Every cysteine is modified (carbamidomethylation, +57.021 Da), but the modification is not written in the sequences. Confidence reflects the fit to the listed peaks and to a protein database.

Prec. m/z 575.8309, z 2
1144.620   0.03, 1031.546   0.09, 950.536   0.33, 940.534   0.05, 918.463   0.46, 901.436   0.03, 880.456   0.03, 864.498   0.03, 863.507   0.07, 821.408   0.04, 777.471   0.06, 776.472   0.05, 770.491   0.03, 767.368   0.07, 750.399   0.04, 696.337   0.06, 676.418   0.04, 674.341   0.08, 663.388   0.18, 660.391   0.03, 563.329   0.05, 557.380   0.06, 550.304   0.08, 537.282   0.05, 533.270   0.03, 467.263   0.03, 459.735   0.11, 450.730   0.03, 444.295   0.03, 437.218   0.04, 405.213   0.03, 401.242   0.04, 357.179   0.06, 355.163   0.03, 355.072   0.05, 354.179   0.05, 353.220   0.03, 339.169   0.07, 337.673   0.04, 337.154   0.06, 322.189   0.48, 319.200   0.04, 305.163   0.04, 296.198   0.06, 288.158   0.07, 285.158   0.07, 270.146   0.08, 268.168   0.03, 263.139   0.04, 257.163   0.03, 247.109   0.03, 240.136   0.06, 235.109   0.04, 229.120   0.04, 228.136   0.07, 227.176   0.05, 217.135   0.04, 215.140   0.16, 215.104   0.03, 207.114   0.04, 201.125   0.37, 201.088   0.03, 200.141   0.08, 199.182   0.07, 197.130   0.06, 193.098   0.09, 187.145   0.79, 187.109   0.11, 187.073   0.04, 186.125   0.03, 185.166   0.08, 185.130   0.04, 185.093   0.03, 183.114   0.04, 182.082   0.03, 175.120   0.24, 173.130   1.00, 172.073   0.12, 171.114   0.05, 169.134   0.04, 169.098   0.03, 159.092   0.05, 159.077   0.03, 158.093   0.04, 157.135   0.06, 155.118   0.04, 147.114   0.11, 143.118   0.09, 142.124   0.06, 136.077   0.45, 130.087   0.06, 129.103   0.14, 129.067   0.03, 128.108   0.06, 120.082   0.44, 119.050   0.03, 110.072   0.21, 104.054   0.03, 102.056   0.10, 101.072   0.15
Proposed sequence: SISSIIIDFR
Confidence: almost certain, 99%
Other possibilities: nothing close
Mass error: +6.8 ppm | Intensity explained: 38% | Source protein: Cystathionine beta-synthase (CYS4, Q59T95) | Residues: 415-424 | Organism: Candida albicans | Observed mass: 1149.647 Da
Matched peaks: immonium F = 120.082 | y1-NH3 = 158.093 | a2 = 173.130 | y1 = 175.120 | b2-H2O = 183.114 | b2 = 201.125 | b3-H2O = 270.146 | b3 = 288.158 | y2-NH3 = 305.163 | y2 = 322.189 | b4-H2O = 357.179 | internal ISSI = 401.242 | y3 = 437.218 | y8-NH3++ = 467.263 | y4-NH3 = 533.270 | y4 = 550.304 | y5 = 663.388 | y6 = 776.472 | y7 = 863.507 | y8 = 950.536

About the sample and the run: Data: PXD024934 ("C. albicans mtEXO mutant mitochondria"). organism=Candida albicans. Sample conditions: material: isolated mitochondria; extract: FASP trypsin digest. Proteolytic enzyme: trypsin. Instrument: LTQ Orbitrap Elite; fragmentation: HCD.